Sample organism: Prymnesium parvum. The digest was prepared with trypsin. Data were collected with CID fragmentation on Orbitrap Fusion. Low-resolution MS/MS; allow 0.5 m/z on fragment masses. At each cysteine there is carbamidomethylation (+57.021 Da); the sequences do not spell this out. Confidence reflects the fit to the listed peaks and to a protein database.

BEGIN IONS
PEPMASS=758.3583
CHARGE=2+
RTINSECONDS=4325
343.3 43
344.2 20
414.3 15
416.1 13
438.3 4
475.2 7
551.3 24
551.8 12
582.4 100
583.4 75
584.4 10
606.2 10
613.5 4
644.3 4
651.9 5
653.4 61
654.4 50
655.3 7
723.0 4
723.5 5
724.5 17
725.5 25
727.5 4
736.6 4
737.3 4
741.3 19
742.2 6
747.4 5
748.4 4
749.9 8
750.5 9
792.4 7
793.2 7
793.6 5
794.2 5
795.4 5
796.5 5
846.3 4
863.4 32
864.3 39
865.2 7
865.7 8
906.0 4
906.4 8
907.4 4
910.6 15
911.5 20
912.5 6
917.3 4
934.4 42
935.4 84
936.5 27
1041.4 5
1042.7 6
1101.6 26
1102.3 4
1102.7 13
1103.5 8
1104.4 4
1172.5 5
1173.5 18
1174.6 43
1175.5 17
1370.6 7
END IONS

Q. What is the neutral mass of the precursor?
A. It comes to 1514.702 Da, via (m/z − 1.00728) × 2.

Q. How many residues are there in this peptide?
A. 15 amino acid residues.

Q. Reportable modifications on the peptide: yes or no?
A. No reportable modification.

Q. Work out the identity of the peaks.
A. 343.3 (y3+); 344.2 (b3+); 414.3 (y4+); 475.2 (b4+); 582.4 (y6+); 606.2 (b5+); 653.4 (y7+); 724.5 (y8+); 792.4 (b7+); 846.3 (b8-NH3+); 863.4 (b8+); 906.4 (a9+); 910.6 (y10+); 917.3 (b9-NH3+); 934.4 (b9+); 1172.5 (y12+); 1173.5 (b12+)

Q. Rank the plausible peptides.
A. DVEMMDAAAPAAPVK, probability 99%

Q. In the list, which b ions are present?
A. b3, b4, b5, b7, b8, b9 and b12.